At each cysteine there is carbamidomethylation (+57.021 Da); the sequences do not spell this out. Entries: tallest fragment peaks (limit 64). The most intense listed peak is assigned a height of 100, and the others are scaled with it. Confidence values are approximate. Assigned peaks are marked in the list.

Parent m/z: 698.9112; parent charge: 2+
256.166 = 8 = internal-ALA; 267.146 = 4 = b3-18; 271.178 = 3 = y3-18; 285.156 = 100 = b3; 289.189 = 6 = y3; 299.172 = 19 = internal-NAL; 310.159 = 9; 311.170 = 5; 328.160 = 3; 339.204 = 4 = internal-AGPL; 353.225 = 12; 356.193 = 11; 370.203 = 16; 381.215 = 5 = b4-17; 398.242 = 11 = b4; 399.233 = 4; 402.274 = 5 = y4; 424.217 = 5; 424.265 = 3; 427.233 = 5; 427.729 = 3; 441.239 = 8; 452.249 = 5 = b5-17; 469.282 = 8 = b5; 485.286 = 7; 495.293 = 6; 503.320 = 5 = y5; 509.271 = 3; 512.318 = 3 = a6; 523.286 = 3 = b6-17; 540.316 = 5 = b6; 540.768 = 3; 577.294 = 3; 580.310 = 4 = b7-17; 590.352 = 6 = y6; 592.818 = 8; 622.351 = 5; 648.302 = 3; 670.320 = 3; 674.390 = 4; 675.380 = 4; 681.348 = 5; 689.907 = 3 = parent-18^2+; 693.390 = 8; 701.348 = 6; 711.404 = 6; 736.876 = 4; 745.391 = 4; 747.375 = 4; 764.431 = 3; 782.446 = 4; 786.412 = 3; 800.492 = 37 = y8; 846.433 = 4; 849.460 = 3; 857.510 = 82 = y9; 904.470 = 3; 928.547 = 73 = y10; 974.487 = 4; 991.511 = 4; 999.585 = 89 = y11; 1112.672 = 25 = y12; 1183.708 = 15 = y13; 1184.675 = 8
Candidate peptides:
- VNALAAGPLSTIAAK (confidence 98%)
Modified residues: none
Chemical formula: C62H109N17O19
Theoretical neutral mass: 1395.8086 Da
Matched intensity: 72%
Observed mass: 1395.808 Da
Residues the ladder does not order: V1-N2, P8-L9, A13-K15

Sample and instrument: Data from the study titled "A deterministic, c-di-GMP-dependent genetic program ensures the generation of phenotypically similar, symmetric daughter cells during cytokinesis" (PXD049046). Sample origin: Myxococcus xanthus. The peptides come from proteins digested with trypsin. The measurements used Orbitrap Exploris 480 as the mass spectrometer and HCD for fragmentation.